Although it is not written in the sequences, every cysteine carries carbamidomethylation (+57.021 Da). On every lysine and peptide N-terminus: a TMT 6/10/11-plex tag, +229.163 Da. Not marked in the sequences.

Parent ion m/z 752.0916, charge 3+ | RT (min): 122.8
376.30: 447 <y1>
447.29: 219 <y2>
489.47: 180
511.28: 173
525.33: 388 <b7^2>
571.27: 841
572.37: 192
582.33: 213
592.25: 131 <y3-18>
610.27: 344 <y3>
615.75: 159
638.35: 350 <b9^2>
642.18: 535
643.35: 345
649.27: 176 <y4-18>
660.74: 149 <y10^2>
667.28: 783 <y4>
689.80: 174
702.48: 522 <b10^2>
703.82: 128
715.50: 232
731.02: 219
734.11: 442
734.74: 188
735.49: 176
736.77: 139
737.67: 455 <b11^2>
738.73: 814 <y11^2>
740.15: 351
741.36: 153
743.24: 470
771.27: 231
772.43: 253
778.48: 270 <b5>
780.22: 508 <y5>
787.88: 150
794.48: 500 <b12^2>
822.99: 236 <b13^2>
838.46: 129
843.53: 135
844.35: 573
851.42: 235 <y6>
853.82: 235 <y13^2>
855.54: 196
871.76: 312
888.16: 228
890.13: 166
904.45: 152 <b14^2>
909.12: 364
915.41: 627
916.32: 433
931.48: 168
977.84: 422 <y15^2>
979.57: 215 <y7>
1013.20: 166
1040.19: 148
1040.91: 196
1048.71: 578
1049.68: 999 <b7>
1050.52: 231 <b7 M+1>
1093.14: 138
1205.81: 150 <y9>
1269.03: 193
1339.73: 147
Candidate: ATFNDRDLIQALGYAK - near certain
Error: +0.3 ppm; Matched intensity: 45%; Backbone bonds with an ion: 12 of 15; Taxon: Paratrimastix pyriformis; Residues whose order the peaks leave open: T2-F3, N4-D5

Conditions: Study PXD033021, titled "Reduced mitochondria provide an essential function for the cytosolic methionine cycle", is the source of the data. The specimen is from Paratrimastix pyriformis. Recorded for this sample: material: cells; tmt channels: differential centrifugation subcellular fractions (LOPIT). Digestion enzyme: trypsin. These are CID spectra acquired on Orbitrap Fusion. Fragment masses are of low resolution, good to about 0.5 m/z.